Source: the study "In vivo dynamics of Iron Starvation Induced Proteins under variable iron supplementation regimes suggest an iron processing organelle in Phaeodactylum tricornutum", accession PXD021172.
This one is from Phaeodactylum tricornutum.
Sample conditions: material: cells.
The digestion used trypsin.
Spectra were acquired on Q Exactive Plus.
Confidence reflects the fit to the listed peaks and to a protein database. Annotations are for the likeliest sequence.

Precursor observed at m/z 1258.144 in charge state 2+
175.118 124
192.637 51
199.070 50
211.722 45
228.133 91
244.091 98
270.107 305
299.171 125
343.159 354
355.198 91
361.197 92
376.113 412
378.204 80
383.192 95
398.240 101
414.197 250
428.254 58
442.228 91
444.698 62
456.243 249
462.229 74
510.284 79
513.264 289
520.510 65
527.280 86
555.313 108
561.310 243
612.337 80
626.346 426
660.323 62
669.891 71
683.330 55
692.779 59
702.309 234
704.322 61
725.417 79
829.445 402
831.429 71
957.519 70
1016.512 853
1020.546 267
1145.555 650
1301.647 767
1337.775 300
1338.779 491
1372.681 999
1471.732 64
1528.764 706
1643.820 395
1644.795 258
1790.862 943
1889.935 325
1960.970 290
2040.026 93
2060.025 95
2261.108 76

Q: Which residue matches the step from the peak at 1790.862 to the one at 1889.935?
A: The observed gap, 99.073, agrees with the residue mass of valine (V), 99.068.

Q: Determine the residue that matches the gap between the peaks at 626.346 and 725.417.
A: The gap amounts to 99.071; the matching residue is valine (V) at residue mass 99.068.

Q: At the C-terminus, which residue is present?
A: Arginine, i.e. R.

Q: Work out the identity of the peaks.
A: 175.118 y1+ | 228.133 internal-GAV | 244.091 internal-DGA | 299.171 internal-GAVA | 343.159 internal-DGAV | 361.197 y2+ | 383.192 internal-GVEP | 456.243 b5+ | 555.313 b6+ | 561.310 y4+ | 626.346 b7+ | 725.417 b8+ | 1016.512 y8+ | 1145.555 y9+ | 1301.647 y11+ | 1372.681 y12+ | 1528.764 y14+ | 1790.862 y16+ | 1889.935 y17+ | 1960.970 y18+ | 2060.025 y19+

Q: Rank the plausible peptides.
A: VLDGAVAVFDGVAGVEPQTETVWR (0.99)

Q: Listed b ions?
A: b5, b6, b7 and b8.

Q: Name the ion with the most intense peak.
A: The ion y12+ gives the peak at m/z 1372.681; it corresponds to the last 12 residues (AGVEPQTETVWR), charge 1+.

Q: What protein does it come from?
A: Elongation factor G, mitochondrial (PHATRDRAFT_11189, B7FVU7), residues 118 to 141.